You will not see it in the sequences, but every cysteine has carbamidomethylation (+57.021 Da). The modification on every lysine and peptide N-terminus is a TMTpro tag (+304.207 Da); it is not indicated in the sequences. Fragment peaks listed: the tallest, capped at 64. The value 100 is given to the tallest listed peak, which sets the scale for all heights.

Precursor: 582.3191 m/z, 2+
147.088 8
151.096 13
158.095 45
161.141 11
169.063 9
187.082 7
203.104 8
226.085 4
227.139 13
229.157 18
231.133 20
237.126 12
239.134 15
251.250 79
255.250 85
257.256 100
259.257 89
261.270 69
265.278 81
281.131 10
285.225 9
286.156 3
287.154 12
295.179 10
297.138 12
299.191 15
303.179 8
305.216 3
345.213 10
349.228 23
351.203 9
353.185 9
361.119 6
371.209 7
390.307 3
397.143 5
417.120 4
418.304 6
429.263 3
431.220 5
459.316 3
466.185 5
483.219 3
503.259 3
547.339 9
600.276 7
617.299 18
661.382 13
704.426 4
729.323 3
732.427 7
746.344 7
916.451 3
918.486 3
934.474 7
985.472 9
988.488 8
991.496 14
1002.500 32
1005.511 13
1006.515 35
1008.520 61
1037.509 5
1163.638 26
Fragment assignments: 303.18 = y3 +GAR | 503.26 = y5 +AE | 617.30 = y6 +N | 746.34 = y7 +E | 418.30 = b1 +L | 547.34 = b2 +E | 661.38 = b3 +N | 732.43 = b4 +A | 918.49 = b6 +EG | 158.10 = y1-NH3 | 286.16 = y3-NH3 | 600.28 = y6-NH3 | 729.32 = y7-NH3 | 390.31 = a1 | 704.43 = a4 | 1163.64 = precursor | 305.22 = whole tag
Top candidate: LENAEGAR
Confidence: 0.85
Competing matches: something unlisted 0.15
Elemental formula: C42[13C]7H83N13[15N]2O17; Share of listed intensity explained: 14%; Bonds covered: 6 of 7; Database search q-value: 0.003

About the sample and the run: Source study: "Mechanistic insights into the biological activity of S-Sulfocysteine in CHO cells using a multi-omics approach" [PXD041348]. Species of origin: Cricetulus griseus. Sample conditions: run type: fraction series; strain: CHO-K1 GS; material: cells; extract: tryptic peptides, high pH reversed-phase fraction; fraction: fraction 1. Peptides were produced with trypsin as the protease. The spectra were recorded on timsTOF Pro.